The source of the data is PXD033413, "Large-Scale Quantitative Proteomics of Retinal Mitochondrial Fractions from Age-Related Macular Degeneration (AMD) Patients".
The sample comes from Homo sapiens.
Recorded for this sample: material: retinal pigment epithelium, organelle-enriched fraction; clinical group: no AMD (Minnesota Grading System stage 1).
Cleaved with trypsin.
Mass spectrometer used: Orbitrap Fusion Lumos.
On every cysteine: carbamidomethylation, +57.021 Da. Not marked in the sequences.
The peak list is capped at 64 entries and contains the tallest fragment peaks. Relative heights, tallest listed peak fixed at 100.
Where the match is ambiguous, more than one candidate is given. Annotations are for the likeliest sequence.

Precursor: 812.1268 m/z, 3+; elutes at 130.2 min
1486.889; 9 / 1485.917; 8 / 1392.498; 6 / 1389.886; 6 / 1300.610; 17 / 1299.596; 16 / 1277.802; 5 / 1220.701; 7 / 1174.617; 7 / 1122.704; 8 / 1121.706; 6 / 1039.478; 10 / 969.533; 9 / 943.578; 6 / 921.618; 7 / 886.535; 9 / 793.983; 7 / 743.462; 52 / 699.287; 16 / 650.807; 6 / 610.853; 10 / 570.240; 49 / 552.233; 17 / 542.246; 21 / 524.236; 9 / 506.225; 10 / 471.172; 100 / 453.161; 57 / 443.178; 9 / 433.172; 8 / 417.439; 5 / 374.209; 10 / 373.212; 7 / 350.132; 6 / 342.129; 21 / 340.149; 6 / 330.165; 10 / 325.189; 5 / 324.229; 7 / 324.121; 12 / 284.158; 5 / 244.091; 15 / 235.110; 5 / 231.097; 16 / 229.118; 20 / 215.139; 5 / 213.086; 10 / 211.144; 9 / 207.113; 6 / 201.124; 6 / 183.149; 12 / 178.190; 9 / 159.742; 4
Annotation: 921.62 y8 | 1121.71 y10 +AE | 1485.92 y14 | 743.46 y14^2 | 793.98 y15^2 +T | 886.54 y18^2 +GAG | 235.11 b2 +SF | 350.13 b3 +D | 433.17 b4-H2O | 207.11 a2 | 1122.70 y10+i
Proposed sequence: SFDTVIGAGTPPGLAEPLLVVRPK 0.90
PTMs: none
Molecular formula: C112H184N28O32
Explained intensity: 17%
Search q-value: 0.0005
Protein match: Pecanex-like protein 3 (PCNX3, Q9H6A9)
Order not shown by the fragments: S1-F2, T4-I6, G7-G9, P11-L14, A15-E16, P17-K24